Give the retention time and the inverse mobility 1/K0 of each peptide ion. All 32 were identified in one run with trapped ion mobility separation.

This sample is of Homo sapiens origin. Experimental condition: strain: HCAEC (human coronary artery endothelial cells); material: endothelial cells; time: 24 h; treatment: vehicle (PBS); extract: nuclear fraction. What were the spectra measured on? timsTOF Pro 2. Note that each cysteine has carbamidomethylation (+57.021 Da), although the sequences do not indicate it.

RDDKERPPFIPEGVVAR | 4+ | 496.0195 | 23.5 min | 0.799
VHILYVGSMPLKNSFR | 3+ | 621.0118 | 33.0 min | 0.959
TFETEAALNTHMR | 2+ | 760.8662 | 19.9 min | 1.062
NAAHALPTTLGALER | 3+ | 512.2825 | 26.0 min | 0.830
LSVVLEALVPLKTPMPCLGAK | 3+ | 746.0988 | 50.4 min | 0.912
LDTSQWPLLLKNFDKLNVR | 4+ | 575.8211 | 47.4 min | 0.836
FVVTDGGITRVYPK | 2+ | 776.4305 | 27.5 min | 1.085
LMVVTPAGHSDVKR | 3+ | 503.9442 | 13.1 min | 0.821
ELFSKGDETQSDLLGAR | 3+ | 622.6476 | 27.3 min | 0.837
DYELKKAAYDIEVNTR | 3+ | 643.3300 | 25.4 min | 0.857
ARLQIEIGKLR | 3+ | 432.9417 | 21.4 min | 0.769
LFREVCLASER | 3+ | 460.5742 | 20.2 min | 0.758
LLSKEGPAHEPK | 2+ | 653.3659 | 8.1 min | 0.959
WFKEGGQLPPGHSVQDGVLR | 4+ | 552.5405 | 25.6 min | 0.881
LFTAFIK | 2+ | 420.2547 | 33.0 min | 0.769
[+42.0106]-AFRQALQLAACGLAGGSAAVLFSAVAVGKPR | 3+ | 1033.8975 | 53.8 min | 1.312
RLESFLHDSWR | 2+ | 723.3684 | 23.7 min | 1.022
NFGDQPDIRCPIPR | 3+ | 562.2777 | 24.5 min | 0.811
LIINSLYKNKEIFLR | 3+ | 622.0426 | 34.7 min | 0.892
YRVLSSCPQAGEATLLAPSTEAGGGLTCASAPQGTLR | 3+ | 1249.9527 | 37.5 min | 1.162
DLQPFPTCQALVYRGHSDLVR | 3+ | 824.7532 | 34.8 min | 0.947
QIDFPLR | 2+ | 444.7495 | 29.1 min | 0.804
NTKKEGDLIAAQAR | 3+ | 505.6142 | 8.9 min | 0.837
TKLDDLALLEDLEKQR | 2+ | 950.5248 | 40.1 min | 1.156
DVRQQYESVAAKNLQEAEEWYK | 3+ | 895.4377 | 39.1 min | 0.973
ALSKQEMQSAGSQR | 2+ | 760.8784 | 8.3 min | 1.026
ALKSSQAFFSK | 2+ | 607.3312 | 14.3 min | 0.926
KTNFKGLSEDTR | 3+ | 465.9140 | 8.9 min | 0.824
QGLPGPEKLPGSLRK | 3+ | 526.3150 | 18.9 min | 0.815
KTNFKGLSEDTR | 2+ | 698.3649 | 8.9 min | 0.975
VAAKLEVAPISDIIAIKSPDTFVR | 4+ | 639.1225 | 45.3 min | 0.986
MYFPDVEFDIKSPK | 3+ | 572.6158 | 41.2 min | 0.886